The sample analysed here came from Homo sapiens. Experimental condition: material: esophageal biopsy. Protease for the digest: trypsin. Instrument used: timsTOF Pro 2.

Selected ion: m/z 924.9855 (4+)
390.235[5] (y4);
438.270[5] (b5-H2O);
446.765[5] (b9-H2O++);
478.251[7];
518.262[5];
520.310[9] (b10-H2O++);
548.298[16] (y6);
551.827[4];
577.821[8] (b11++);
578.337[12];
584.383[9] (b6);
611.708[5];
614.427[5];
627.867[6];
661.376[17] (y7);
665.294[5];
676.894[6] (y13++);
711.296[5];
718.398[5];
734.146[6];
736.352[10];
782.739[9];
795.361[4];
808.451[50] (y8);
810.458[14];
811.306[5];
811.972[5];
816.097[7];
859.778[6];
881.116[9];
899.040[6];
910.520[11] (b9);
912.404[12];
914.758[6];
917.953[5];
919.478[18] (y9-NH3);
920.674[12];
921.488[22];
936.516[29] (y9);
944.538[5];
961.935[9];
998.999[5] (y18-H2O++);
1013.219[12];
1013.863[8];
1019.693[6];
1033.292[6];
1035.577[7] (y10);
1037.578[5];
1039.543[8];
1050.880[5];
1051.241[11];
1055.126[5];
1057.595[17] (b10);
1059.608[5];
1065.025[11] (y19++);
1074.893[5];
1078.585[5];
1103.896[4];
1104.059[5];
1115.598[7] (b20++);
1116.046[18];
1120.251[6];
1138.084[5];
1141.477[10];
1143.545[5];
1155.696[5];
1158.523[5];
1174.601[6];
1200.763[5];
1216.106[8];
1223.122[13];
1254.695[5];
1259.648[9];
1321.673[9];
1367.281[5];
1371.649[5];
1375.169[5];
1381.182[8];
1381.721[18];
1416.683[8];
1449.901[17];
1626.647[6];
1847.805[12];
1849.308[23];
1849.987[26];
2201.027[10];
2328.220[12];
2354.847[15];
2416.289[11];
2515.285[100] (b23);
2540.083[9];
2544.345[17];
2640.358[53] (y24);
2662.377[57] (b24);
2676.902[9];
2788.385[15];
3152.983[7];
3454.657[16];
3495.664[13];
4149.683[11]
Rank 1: AGLTLKPQTFPLTVTNRPM(+15.99)M(+15.99)DVAFVQFLASVSGK 0.90
Precursor error: -7.8 ppm
Intensity explained: 39%
Bond coverage: 14 of 33
From protein: BOS complex subunit NOMO1 (NOMO1, Q15155)
Residues the ladder does not order: A1-K6, P7-T9, L12-T15, N16-M20, V22-A23, A29-S30, V31-K34